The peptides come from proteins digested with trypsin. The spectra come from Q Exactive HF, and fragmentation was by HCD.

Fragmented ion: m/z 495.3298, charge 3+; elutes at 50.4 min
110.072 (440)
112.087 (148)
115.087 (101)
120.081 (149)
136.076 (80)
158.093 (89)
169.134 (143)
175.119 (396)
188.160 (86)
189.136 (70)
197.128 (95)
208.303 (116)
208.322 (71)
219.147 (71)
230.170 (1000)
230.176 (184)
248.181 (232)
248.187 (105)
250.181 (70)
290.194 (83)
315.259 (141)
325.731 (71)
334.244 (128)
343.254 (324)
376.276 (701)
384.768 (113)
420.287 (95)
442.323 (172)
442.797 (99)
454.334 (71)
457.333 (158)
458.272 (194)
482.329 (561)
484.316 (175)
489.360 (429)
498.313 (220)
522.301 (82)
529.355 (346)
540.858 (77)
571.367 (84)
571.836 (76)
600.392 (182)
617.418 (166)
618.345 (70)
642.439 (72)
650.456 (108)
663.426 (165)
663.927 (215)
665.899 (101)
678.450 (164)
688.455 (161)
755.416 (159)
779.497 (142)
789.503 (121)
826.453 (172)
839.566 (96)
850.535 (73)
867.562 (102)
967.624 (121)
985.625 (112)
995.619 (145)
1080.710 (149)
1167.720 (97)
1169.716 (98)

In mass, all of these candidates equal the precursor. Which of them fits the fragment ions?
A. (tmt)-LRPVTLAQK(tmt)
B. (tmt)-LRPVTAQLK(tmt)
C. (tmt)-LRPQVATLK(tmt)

Choose B, (tmt)-LRPVTAQLK(tmt).

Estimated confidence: very strong, 99%
Annotated peaks: 230.170 (cleaved tag), 376.276 (y_1+), 482.329 (b_2-NH3+), 489.360 (y_2+), 343.254 (b_1+), 498.313 (b_7++), 600.392 (y_3-NH3+), 617.418 (y_3+), 678.450 (b_4-NH3+), 688.455 (y_4+), 112.087 (R-NH3 immonium), 995.619 (b_7+), 779.497 (b_5-NH3+), 315.259 (a_1+), 789.503 (y_5+), 967.624 (a_7+), 985.625 (y_7+), 867.562 (b_6+), 839.566 (a_6+), 571.367 (y_8++), 290.194 (b_3-NH3++), 850.535 (b_6-NH3+), 250.181 (b_2++)